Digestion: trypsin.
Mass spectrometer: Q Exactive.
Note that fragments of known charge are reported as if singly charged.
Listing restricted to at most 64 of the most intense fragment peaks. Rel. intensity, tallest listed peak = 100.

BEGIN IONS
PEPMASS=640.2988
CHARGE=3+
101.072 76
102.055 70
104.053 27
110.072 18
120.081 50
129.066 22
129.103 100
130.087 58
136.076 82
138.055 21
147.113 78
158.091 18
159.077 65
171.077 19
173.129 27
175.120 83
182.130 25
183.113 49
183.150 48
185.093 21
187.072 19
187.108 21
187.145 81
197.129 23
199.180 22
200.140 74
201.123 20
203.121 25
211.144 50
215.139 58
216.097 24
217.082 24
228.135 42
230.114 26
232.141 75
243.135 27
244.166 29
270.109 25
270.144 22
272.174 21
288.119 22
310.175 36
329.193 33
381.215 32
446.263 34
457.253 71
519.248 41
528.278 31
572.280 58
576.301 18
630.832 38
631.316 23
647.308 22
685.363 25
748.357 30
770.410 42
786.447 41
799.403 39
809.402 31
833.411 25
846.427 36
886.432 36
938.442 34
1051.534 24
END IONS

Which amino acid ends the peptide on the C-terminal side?
Arginine (R).

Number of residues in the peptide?
Its length is 18 residues.

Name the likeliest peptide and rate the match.
TGEPLMSESTSNIDQGPR [confident]

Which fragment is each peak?
175.120 = y1, 101.072 = Q immonium, 457.253 = y4, 102.055 = E immonium, 159.077 = b2, 572.280 = y5, 799.403 = y7, 886.432 = y8, 329.193 = y3, 104.053 = M immonium, 270.109 = b3-H2O, 685.363 = y6, 288.119 = b3, 272.174 = y2, 158.091 = y1-NH3